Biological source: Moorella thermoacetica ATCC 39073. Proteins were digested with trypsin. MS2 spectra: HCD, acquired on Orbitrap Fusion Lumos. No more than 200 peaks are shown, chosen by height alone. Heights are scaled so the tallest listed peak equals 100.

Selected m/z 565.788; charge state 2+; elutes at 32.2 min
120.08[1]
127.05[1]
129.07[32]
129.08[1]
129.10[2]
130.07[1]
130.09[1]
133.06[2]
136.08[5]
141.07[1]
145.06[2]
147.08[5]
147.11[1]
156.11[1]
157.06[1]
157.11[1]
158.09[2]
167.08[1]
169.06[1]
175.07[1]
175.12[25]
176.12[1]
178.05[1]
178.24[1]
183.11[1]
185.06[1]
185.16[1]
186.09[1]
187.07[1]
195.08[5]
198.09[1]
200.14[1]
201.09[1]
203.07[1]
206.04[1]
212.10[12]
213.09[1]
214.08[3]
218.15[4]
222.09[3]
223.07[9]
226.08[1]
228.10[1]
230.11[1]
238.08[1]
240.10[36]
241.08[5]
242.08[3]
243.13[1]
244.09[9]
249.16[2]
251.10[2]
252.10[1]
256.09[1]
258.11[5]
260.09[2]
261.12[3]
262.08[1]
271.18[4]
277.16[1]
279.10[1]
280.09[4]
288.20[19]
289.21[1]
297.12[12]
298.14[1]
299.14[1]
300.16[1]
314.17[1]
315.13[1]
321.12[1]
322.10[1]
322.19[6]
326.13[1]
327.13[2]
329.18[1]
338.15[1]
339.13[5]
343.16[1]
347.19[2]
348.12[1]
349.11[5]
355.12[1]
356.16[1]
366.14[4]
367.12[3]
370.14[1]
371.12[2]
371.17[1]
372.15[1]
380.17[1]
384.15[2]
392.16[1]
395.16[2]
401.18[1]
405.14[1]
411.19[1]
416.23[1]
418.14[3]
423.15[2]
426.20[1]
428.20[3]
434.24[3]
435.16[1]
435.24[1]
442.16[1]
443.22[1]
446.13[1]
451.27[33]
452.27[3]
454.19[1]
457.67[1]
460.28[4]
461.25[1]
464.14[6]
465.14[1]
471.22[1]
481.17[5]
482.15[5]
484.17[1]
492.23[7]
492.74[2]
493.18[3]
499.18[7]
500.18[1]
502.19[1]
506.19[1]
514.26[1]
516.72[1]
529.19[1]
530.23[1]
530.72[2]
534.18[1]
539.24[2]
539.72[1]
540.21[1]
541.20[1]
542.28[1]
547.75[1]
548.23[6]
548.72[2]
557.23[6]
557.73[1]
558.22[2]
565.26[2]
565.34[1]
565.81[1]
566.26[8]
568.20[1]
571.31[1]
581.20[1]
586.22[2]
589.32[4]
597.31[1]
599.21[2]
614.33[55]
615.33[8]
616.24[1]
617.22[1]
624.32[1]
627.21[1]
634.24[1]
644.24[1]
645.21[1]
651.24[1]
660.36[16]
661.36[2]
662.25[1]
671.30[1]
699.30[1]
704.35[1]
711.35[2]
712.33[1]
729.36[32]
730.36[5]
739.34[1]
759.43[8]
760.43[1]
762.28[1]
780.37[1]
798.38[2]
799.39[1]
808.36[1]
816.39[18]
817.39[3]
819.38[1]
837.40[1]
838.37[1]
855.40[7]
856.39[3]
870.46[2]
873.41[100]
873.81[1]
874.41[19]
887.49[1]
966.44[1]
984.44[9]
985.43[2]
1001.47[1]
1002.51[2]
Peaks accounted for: y1 +K 147.11, y2 +A 218.15, y3 +E 347.19, y4 +L 460.28, y5 +E 589.32, y6 +A 660.36, y7 +V 759.43, y8 +Q 887.49, y9 +D 1002.51, b2 +GA 129.07, b3 +D 244.09, b4 +Q 372.15, b5 +V 471.22, b7 +AE 671.30, y1-H2O 129.10, y1-NH3 130.09, y2-H2O 200.14, y3-H2O 329.18, y5-H2O 571.31, y8-NH3 870.46, b3-H2O 226.08, b4-NH3 355.12, b5-NH3 454.19, b2 M+1 130.07, y6 M+1 661.36, y7 M+1 760.43
Proposed sequence: GADQVAELEAK
ID confidence: good, 90%
Elemental formula: C47H79N13O19
Explained intensity: 13%
Measured neutral mass: 1129.561 Da
Order taken from the database: G1-A2
Likely interfering peptide: EQGSDYYIR (2+, m/z 565.76): y1 175.12, b2 258.11, y2 288.20, b3 315.13, y3 451.27, y4 614.33, y5 729.36, y6 816.39, y7 873.41, y8 1001.47